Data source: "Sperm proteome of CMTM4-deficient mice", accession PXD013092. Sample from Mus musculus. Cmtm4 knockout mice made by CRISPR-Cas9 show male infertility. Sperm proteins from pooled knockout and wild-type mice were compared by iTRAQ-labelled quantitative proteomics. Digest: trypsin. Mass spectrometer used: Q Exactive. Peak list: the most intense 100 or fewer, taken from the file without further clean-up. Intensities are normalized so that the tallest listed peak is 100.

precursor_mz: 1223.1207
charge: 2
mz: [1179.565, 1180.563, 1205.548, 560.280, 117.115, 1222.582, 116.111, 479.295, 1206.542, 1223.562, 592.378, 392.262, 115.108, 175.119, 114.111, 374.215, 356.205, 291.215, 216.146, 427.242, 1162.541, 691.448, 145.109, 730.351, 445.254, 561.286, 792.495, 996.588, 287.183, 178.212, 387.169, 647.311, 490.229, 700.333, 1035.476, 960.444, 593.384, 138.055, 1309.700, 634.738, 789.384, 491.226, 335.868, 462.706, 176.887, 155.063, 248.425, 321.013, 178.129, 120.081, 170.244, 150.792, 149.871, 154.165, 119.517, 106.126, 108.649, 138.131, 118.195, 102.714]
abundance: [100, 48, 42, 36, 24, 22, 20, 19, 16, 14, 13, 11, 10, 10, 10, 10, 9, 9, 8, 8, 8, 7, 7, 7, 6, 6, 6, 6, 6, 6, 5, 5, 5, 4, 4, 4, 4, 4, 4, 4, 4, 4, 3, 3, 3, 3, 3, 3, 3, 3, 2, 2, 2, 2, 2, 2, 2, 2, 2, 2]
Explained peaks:
m/z 114.111: reporter
m/z 115.108: reporter
m/z 116.111: reporter
m/z 117.115: reporter
m/z 120.081: immonium F
m/z 145.109: whole tag
m/z 216.146: b1
m/z 287.183: b2
m/z 291.215: y1
m/z 356.205: b3-H2O
m/z 374.215: b3
m/z 392.262: y2
m/z 427.242: b4-H2O
m/z 445.254: b4
m/z 479.295: y3
m/z 560.280: b5
m/z 561.286: b5 iso1
m/z 592.378: y4
m/z 593.384: y4 iso1
m/z 647.311: b6
m/z 691.448: y5
m/z 730.351: b7-H2O
m/z 792.495: y6
m/z 960.444: b9-H2O
m/z 996.588: y8
m/z 1035.476: b10
m/z 1309.700: y11
ID: (+144.10)-AASADSTTEGTPTDGFTVLSTK(+144.10)
P(correct): 99%
Elemental formula: C98[13C]6H169N25[15N]2O40; Monoisotopic mass: 2444.2162 Da; Error: +4.3 ppm; Intensity explained: 44%; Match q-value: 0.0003; From protein: Core histone macro-H2A.1 (Macroh2a1, Q9QZQ8); Organism: Mus musculus; Stretches of unproven order: T7-G10, P12-D14, G15-F16